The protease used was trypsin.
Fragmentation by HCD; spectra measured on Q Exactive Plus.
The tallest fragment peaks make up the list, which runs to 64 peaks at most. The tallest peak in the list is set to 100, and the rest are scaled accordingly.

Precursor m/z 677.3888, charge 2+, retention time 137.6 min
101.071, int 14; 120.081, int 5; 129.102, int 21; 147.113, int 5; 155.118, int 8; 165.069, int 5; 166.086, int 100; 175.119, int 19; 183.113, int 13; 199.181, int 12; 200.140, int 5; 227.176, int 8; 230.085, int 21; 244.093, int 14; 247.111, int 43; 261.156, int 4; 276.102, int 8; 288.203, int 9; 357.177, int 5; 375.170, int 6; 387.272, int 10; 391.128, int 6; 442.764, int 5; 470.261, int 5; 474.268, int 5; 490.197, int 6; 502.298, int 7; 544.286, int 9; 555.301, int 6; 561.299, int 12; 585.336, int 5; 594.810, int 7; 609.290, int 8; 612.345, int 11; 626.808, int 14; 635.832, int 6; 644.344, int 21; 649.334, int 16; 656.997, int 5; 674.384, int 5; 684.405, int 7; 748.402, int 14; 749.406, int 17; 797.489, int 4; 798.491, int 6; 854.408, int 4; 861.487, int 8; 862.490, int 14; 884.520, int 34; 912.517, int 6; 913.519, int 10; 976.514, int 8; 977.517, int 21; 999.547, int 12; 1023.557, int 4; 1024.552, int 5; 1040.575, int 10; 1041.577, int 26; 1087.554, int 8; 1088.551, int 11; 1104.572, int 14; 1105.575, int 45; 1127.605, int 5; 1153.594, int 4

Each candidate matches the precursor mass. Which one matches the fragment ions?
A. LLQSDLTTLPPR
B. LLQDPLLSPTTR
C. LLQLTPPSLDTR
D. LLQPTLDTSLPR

Option: B; peptide: LLQDPLLSPTTR.

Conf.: 99%
Assigned peaks: [(101.071, "imm Q"), (175.119, "y(1)"), (199.181, "a(2)"), (227.176, "b(2)"), (442.764, "y(8)++"), (470.261, "b(4)"), (474.268, "y(4)"), (555.301, "y(10)-H2O++"), (561.299, "y(5)"), (674.384, "y(6)"), (884.520, "y(8)"), (999.547, "y(9)"), (1127.605, "y(10)")]
Another precursor seems to contribute: VM(+15.99)QDLVM(+15.99)DVLR/2 at m/z 675.84, with b(2) 247.111, y(2) 288.203, b(3) 375.170, y(3) 387.272, b(4) 490.197, y(4) 502.298, y(5) 649.334, y(6) 748.402, y(7) 861.487, y(8) 976.514, y(9) 1104.572